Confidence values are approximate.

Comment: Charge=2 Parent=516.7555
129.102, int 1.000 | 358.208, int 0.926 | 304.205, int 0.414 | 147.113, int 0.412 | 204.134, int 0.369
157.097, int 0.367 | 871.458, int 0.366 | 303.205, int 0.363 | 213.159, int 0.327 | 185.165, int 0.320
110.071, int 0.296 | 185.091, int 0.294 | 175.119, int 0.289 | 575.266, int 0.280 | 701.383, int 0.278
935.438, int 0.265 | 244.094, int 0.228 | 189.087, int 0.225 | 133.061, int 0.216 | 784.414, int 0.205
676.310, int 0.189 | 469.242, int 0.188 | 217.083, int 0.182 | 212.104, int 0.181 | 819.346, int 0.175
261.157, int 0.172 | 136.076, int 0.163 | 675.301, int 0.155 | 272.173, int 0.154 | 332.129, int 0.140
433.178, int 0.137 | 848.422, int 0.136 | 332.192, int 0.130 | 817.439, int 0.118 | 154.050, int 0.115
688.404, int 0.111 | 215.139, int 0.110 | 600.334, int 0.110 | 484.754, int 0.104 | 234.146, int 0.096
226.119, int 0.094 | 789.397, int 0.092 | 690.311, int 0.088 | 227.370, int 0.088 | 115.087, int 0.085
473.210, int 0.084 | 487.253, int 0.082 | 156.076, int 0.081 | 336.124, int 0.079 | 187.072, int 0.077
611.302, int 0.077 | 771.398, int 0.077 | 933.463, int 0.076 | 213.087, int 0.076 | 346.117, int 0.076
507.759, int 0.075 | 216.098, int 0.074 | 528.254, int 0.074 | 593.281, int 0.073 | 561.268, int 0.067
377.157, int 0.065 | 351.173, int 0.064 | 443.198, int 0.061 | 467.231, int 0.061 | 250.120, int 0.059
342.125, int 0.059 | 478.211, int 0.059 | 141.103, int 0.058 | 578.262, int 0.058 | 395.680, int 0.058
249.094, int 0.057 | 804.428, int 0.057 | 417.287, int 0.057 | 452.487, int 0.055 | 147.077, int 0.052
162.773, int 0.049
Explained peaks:
- 147.113: y1+ +K
- 261.157: y2+ +N
- 358.208: y3+ +P
- 487.253: y4+ +E
- 600.334: y5+ +L
- 701.383: y6+ +T
- 848.422: y7+ +M(ox)
- 935.438: y8+ +S
- 185.091: b2+ +PS
- 332.129: b3+ +M(ox)
- 433.178: b4+ +T
- 675.301: b6+ +LE
- 129.102: y1-H2O+
- 469.242: y4-H2O+
- 871.458: y8-CH4SO+
- 528.254: b5-H2O+
- 611.302: b6-CH4SO+
- 157.097: a2+
- 484.754: parent-CH4SO++
- 507.759: parent-H2O++
- 336.124: SM(ox)T internal
First choice: PSM(ox)TLEPNK
Confidence: almost certain
Modified residues: oxidation on M3
Calculated mass: 1031.4957 Da
Explained intensity: 42%
Cleavages seen: 8 of 8
Source protein: CD276 antigen (CD276, Q5ZPR3)
Neutral mass: 1031.496 Da
Stretches of unproven order: none

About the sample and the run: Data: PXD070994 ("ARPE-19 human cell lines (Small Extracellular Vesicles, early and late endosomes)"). The sample analysed here came from Homo sapiens. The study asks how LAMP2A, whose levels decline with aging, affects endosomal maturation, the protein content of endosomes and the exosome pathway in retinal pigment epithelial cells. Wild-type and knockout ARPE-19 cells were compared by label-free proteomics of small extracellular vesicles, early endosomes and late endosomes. The sample: strain: ARPE-19; material: late endosomes; genotype: wild type. Proteins were digested with trypsin. The peptides were measured on Q Exactive HF.